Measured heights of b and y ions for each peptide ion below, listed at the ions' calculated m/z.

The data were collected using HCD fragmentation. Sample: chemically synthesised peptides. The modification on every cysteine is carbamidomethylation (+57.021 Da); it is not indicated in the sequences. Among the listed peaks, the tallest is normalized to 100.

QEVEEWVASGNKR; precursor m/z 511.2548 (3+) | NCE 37
m/z:175.119 intensity:14 id:y1
m/z:237.643 intensity:2 id:y4²⁺
m/z:258.108 intensity:5 id:b2
m/z:281.159 intensity:9 id:y5²⁺
m/z:303.214 intensity:3 id:y2
m/z:316.677 intensity:7 id:y6²⁺
m/z:357.177 intensity:3 id:b3
m/z:366.212 intensity:3 id:y7²⁺
m/z:417.257 intensity:2 id:y3
m/z:459.251 intensity:3 id:y8²⁺
m/z:474.278 intensity:15 id:y4
m/z:486.219 intensity:2 id:b4
m/z:523.773 intensity:2 id:y9²⁺
m/z:561.310 intensity:46 id:y5
m/z:588.294 intensity:2 id:y10²⁺
m/z:632.347 intensity:100 id:y6
m/z:637.828 intensity:1 id:y11²⁺
m/z:731.416 intensity:30 id:y7
m/z:801.341 intensity:2 id:b6
m/z:917.495 intensity:7 id:y8
m/z:1046.538 intensity:3 id:y9
m/z:1175.580 intensity:1 id:y10

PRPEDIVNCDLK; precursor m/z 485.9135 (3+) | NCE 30
m/z:147.113 intensity:8 id:y1
m/z:240.632 intensity:3 id:b4²⁺
m/z:254.161 intensity:10 id:b2
m/z:260.197 intensity:16 id:y2
m/z:298.145 intensity:47 id:b5²⁺
m/z:325.152 intensity:1 id:y5²⁺
m/z:354.687 intensity:4 id:b6²⁺
m/z:374.687 intensity:3 id:y6²⁺
m/z:375.224 intensity:6 id:y3
m/z:404.222 intensity:1 id:b7²⁺
m/z:480.257 intensity:4 id:b4
m/z:535.254 intensity:14 id:y4
m/z:595.283 intensity:100 id:b5
m/z:649.297 intensity:69 id:y5
m/z:679.840 intensity:2 id:y11²⁺
m/z:708.367 intensity:73 id:b6
m/z:748.366 intensity:33 id:y6
m/z:807.436 intensity:5 id:b7
m/z:861.450 intensity:3 id:y7
m/z:921.479 intensity:1 id:b8

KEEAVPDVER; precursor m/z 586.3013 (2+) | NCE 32
m/z:175.119 intensity:13 id:y1
m/z:258.145 intensity:9 id:b2
m/z:304.162 intensity:2 id:y2
m/z:308.158 intensity:2 id:y5²⁺
m/z:357.693 intensity:1 id:y6²⁺
m/z:387.187 intensity:7 id:b3
m/z:403.230 intensity:29 id:y3
m/z:458.225 intensity:7 id:b4
m/z:518.257 intensity:3 id:y4
m/z:522.254 intensity:1 id:y9²⁺
m/z:557.293 intensity:18 id:b5
m/z:615.310 intensity:100 id:y5
m/z:654.346 intensity:1 id:b6
m/z:714.378 intensity:19 id:y6
m/z:769.373 intensity:4 id:b7
m/z:785.415 intensity:29 id:y7
m/z:868.441 intensity:1 id:b8
m/z:914.458 intensity:52 id:y8
m/z:997.484 intensity:1 id:b9
m/z:1043.500 intensity:46 id:y9

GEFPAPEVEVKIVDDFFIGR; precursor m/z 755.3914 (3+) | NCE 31
m/z:175.119 intensity:5 id:y1
m/z:187.071 intensity:30 id:b2
m/z:232.140 intensity:4 id:y2
m/z:334.140 intensity:16 id:b3
m/z:345.224 intensity:3 id:y3
m/z:431.193 intensity:4 id:b4
m/z:492.293 intensity:7 id:y4
m/z:605.335 intensity:3 id:y10²⁺
m/z:639.361 intensity:15 id:y5
m/z:654.869 intensity:5 id:y11²⁺
m/z:719.390 intensity:6 id:y12²⁺
m/z:754.388 intensity:19 id:y6
m/z:768.925 intensity:10 id:y13²⁺
m/z:833.446 intensity:8 id:y14²⁺
m/z:869.415 intensity:23 id:y7
m/z:881.972 intensity:100 id:y15²⁺
m/z:917.491 intensity:22 id:y16²⁺
m/z:966.017 intensity:79 id:y17²⁺
m/z:968.484 intensity:24 id:y8
m/z:1039.552 intensity:12 id:y18²⁺
m/z:1081.568 intensity:19 id:y9
m/z:1209.663 intensity:13 id:y10
m/z:1308.731 intensity:8 id:y11
m/z:1437.774 intensity:5 id:y12

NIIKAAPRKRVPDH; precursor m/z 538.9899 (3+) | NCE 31
m/z:156.077 intensity:11 id:y1
m/z:228.134 intensity:23 id:b2
m/z:341.218 intensity:5 id:b3
m/z:368.156 intensity:1 id:y3
m/z:502.791 intensity:1 id:y8²⁺
m/z:538.310 intensity:5 id:y9²⁺
m/z:573.828 intensity:18 id:y10²⁺
m/z:637.876 intensity:43 id:y11²⁺
m/z:694.418 intensity:100 id:y12²⁺
m/z:730.446 intensity:16 id:b13²⁺
m/z:750.960 intensity:3 id:y13²⁺

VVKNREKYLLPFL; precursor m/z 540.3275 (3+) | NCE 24
m/z:132.102 intensity:35 id:y1
m/z:199.144 intensity:7 id:b2
m/z:279.170 intensity:12 id:y2
m/z:327.239 intensity:1 id:b3
m/z:376.223 intensity:24 id:y3
m/z:427.764 intensity:1 id:b7²⁺
m/z:489.307 intensity:1 id:y4
m/z:509.296 intensity:1 id:b8²⁺
m/z:565.838 intensity:4 id:b9²⁺
m/z:622.380 intensity:72 id:b10²⁺
m/z:646.872 intensity:1 id:y10²⁺
m/z:670.906 intensity:19 id:b11²⁺
m/z:710.919 intensity:15 id:y11²⁺
m/z:726.426 intensity:1 id:b6
m/z:744.440 intensity:100 id:b12²⁺
m/z:760.453 intensity:3 id:y12²⁺
m/z:1243.752 intensity:1 id:b10

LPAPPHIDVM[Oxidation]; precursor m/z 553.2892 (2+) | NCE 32
m/z:166.053 intensity:50 id:y1
m/z:211.144 intensity:32 id:b2
m/z:265.122 intensity:17 id:y2
m/z:282.181 intensity:13 id:b3
m/z:307.176 intensity:2 id:b6²⁺
m/z:379.234 intensity:2 id:b4
m/z:380.149 intensity:6 id:y3
m/z:412.702 intensity:33 id:y7²⁺
m/z:421.232 intensity:5 id:b8²⁺
m/z:448.221 intensity:3 id:y8²⁺
m/z:470.766 intensity:1 id:b9²⁺
m/z:493.233 intensity:5 id:y4
m/z:496.747 intensity:58 id:y9²⁺
m/z:613.346 intensity:13 id:b6
m/z:630.292 intensity:11 id:y5
m/z:726.430 intensity:3 id:b7
m/z:727.344 intensity:15 id:y6
m/z:824.397 intensity:100 id:y7
m/z:841.457 intensity:8 id:b8
m/z:895.434 intensity:41 id:y8
m/z:940.525 intensity:6 id:b9
m/z:992.487 intensity:12 id:y9

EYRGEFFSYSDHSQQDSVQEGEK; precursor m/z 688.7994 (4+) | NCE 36
m/z:147.113 intensity:27 id:y1
m/z:276.155 intensity:4 id:y2
m/z:333.177 intensity:47 id:y3
m/z:449.214 intensity:5 id:b3
m/z:462.219 intensity:26 id:y4
m/z:506.236 intensity:12 id:b4
m/z:574.265 intensity:4 id:y10²⁺
m/z:590.278 intensity:43 id:y5
m/z:635.278 intensity:78 id:b5
m/z:686.310 intensity:14 id:y12²⁺
m/z:689.346 intensity:35 id:y6
m/z:743.824 intensity:5 id:y13²⁺
m/z:764.326 intensity:34 id:b19³⁺
m/z:776.378 intensity:34 id:y7
m/z:782.347 intensity:100 id:b6
m/z:787.340 intensity:19 id:y14²⁺
m/z:867.363 intensity:12 id:b14²⁺
m/z:868.872 intensity:13 id:y15²⁺
m/z:869.362 intensity:17 id:b22³⁺
m/z:891.405 intensity:28 id:y8
m/z:912.388 intensity:29 id:y16²⁺
m/z:929.415 intensity:25 id:b7
m/z:988.906 intensity:7 id:b16²⁺
m/z:1016.447 intensity:16 id:b8
m/z:1019.464 intensity:10 id:y9
m/z:1147.523 intensity:5 id:y10
m/z:1234.555 intensity:21 id:y11
m/z:1381.570 intensity:4 id:b11

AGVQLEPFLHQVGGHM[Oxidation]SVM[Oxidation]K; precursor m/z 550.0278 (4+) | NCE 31
m/z:129.066 intensity:9 id:b2
m/z:147.113 intensity:11 id:y1
m/z:228.134 intensity:51 id:b3
m/z:294.148 intensity:12 id:y2
m/z:356.193 intensity:11 id:b4
m/z:382.675 intensity:2 id:y6²⁺
m/z:393.217 intensity:3 id:y3
m/z:411.186 intensity:4 id:y7²⁺
m/z:414.862 intensity:4 id:y11³⁺
m/z:439.697 intensity:7 id:y8²⁺
m/z:452.557 intensity:3 id:y12³⁺
m/z:469.277 intensity:4 id:b5
m/z:480.249 intensity:10 id:y4
m/z:489.231 intensity:15 id:y9²⁺
m/z:501.580 intensity:4 id:y13³⁺
m/z:533.931 intensity:100 id:y14³⁺
m/z:553.260 intensity:6 id:y10²⁺
m/z:576.945 intensity:3 id:y15³⁺
m/z:614.639 intensity:5 id:y16³⁺
m/z:621.790 intensity:27 id:y11²⁺
m/z:627.284 intensity:8 id:y5
m/z:657.326 intensity:2 id:y17³⁺
m/z:678.332 intensity:18 id:y12²⁺
m/z:751.866 intensity:9 id:y13²⁺
m/z:764.343 intensity:2 id:y6
m/z:800.392 intensity:78 id:y14²⁺
m/z:864.913 intensity:9 id:y15²⁺
m/z:878.386 intensity:13 id:y8
m/z:921.456 intensity:6 id:y16²⁺
m/z:977.454 intensity:14 id:y9
m/z:1105.513 intensity:4 id:y10
m/z:1242.572 intensity:2 id:y11